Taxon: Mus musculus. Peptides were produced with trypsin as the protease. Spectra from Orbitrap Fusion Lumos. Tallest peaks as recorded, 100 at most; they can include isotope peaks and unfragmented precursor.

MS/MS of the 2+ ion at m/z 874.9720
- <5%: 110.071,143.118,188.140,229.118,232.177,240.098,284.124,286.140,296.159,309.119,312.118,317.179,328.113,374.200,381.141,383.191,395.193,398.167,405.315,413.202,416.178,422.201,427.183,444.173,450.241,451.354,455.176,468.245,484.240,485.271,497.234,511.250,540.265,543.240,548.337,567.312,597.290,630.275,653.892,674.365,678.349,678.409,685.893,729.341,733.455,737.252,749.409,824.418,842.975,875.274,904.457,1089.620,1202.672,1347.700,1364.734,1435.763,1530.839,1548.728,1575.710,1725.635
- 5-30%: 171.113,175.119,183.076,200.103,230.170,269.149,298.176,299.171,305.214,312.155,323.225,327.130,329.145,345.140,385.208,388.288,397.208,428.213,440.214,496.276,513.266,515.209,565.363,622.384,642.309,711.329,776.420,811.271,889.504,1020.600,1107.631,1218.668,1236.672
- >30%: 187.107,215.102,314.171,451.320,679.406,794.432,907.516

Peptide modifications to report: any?
Yes. Mods: a TMTpro tag on K14.

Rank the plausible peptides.
DVVAQESLLDGGNK[+304.2071]
Certainty: confident, 99%

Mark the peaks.
451.32 y1; 565.36 y2; 622.38 y3; 679.41 y4; 794.43 y5; 907.52 y6; 1020.60 y7; 1107.63 y8; 1236.67 y9; 1364.73 y10; 1435.76 y11; 215.10 b2; 314.17 b3; 385.21 b4; 513.27 b5; 642.31 b6; 729.34 b7; 548.34 y2-NH3; 776.42 y5-H2O; 889.50 y6-H2O; 1089.62 y8-H2O; 1218.67 y9-H2O; 1347.70 y10-NH3; 296.16 b3-H2O; 711.33 b7-H2O; 824.42 b8-H2O; 187.11 a2; 485.27 a5; 143.12 int(VA-CO); 171.11 int(VA); 200.10 int(AQ); 229.12 int(LD); 286.14 int(LDG); 299.17 int(VAQ); 327.13 int(QES-H2O); 329.15 int(AQE); 345.14 int(QES); 416.18 int(AQES); 428.21 int(VAQE); 305.21 cleaved tag

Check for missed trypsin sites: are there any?
None were missed.

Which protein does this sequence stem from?
Agrin (Agrn, M0QWP1), residues 80 to 93.

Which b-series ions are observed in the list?
b2, b3, b4, b5, b6 and b7.